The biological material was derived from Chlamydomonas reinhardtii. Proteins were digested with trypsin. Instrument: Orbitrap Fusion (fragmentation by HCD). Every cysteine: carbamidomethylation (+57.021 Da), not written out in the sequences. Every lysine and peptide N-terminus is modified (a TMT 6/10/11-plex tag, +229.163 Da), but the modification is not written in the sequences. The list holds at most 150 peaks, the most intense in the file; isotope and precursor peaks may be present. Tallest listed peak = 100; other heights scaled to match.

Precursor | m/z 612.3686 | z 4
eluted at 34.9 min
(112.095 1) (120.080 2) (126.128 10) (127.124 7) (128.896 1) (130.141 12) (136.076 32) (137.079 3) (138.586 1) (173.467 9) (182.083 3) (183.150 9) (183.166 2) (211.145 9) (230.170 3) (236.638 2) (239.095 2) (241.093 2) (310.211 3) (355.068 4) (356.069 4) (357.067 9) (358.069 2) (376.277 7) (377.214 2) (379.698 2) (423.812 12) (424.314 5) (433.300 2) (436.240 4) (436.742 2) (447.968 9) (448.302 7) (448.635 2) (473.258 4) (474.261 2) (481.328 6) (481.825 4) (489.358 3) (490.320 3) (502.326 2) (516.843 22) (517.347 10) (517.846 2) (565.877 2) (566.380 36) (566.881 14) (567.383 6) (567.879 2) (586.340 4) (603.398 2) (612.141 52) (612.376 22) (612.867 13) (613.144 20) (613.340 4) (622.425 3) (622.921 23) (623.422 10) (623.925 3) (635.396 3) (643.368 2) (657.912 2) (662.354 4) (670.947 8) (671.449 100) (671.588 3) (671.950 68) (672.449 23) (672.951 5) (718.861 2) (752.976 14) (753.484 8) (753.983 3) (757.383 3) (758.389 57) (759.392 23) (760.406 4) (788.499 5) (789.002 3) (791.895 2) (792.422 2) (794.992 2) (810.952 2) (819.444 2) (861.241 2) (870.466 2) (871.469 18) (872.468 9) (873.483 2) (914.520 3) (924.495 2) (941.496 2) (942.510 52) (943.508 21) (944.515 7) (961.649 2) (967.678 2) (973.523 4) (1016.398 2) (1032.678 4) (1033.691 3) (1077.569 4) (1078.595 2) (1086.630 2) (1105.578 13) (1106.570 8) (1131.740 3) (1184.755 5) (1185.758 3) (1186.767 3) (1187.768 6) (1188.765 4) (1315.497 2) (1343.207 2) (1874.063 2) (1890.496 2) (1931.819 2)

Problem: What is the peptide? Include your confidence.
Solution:
1) EGGLGDLAYPLVADLKK: high, 99%

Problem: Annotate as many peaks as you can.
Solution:
* 126.128 = reporter ion
* 127.124 = reporter ion
* 130.141 = reporter ion
* 136.076 = Imm-Y
* 137.079 = Imm-Y M+1
* 183.150 = int PL-CO
* 211.145 = int PL
* 230.170 = intact tag
* 310.211 = int PLV
* 376.277 = y1
* 423.812 = y3^2+
* 424.314 = y3^2+ M+1
* 447.968 = y8^3+
* 448.302 = y8^3+ M+1
* 448.635 = y8^3+ M+2
* 473.258 = b3
* 474.261 = b3 M+1
* 481.328 = y4^2+
* 481.825 = y4^2+ M+1
* 502.326 = y9^3+
* 516.843 = y5^2+
* 517.347 = y5^2+ M+1
* 517.846 = y5^2+ M+2
* 566.380 = y6^2+
* 566.881 = y6^2+ M+1
* 567.383 = y6^2+ M+2
* 586.340 = b4
* 622.921 = y7^2+
* 623.422 = y7^2+ M+1
* 623.925 = y7^2+ M+2
* 643.368 = b5
* 671.449 = y8^2+
* 671.950 = y8^2+ M+1
* 672.449 = y8^2+ M+2
* 672.951 = y8^2+ M+3
* 752.976 = y9^2+
* 753.484 = y9^2+ M+1
* 753.983 = y9^2+ M+2
* 758.389 = b6
* 759.392 = b6 M+1
* 788.499 = y10^2+
* 789.002 = y10^2+ M+1
* 871.469 = b7
* 872.468 = b7 M+1
* 914.520 = a8
* 924.495 = b8-H2O
* 942.510 = b8
* 943.508 = b8 M+1
* 944.515 = b8 M+2
* 961.649 = y4
* 1032.678 = y5
* 1105.578 = b9
* 1131.740 = y6

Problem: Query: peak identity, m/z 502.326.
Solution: The peak at m/z 502.326 comes from y9^3+, that is, the last 9 residues (YPLVADLKK), charge 3+.

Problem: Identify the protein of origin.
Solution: Peroxiredoxin (thioredoxin peroxidase, Q9FE86), residues 131 to 147 (not unique: other genes encoding it, 1).

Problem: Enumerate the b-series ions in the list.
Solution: b3, b4, b5, b6, b7, b8 and b9.